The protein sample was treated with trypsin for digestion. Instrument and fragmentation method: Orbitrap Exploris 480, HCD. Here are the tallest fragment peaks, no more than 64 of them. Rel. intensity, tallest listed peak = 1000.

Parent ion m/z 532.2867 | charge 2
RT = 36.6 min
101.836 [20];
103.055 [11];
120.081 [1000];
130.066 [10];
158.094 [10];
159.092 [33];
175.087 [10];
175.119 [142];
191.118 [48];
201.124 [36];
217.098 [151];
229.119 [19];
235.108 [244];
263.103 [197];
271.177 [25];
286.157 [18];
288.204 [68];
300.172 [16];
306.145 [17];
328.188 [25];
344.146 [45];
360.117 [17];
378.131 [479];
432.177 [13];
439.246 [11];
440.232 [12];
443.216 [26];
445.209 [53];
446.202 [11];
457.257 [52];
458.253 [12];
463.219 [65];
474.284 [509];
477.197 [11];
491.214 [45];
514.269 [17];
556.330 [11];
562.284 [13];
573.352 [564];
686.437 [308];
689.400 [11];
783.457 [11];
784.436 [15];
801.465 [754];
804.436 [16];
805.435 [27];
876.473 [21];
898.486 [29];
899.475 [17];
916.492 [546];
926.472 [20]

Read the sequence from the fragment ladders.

With a charge of 2+, the precursor at m/z 532.2867 amounts to 1062.559 Da as a neutral molecule.

y ladder, read from the C-terminal end, beginning with water plus a proton (19.018):
y1 175.119: +156.101 = R
y2 288.204: +113.085 = L/I
y3 474.284: +186.080 = W
y4 573.352: +99.068 = V
y5 686.437: +113.085 = L/I
y6 801.465: +115.028 = D
y7 916.492: +115.027 = D
Difference between MH+ and the last y ion: 147.07 = F

b ladder from the N-terminus, baseline proton = 1.007:
b2 263.103: +262.096 = perhaps D + F, or M + M (order unknown)
b3 378.131: +115.028 = D
b4 491.214: +113.083 = L/I

Answer: the peptide is FDDLVWIR, with calculated mass 1062.550 Da. Note that the steps do not separate L from I.

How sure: 0.99
Fragment ions: y1+ = 175.119, y2+ = 288.204, y3+ = 474.284, y4+ = 573.352, y5+ = 686.437, y6+ = 801.465, y7+ = 916.492, b2+ = 263.103, b3+ = 378.131, b4+ = 491.214, y1-NH3+ = 158.094, y2-NH3+ = 271.177, y3-NH3+ = 457.257, y4-NH3+ = 556.330, y6-H2O+ = 783.457, y6-NH3+ = 784.436, y7-H2O+ = 898.486, b3-H2O+ = 360.117, a2+ = 235.108, a4+ = 463.219, internal DL-CO = 201.124, internal DL = 229.119, internal VW = 286.157, internal WI = 300.172, internal DLV = 328.188, internal DDL = 344.146, internal DDLV = 443.216, internal DLVW = 514.269, Imm-F = 120.081, Imm-W = 159.092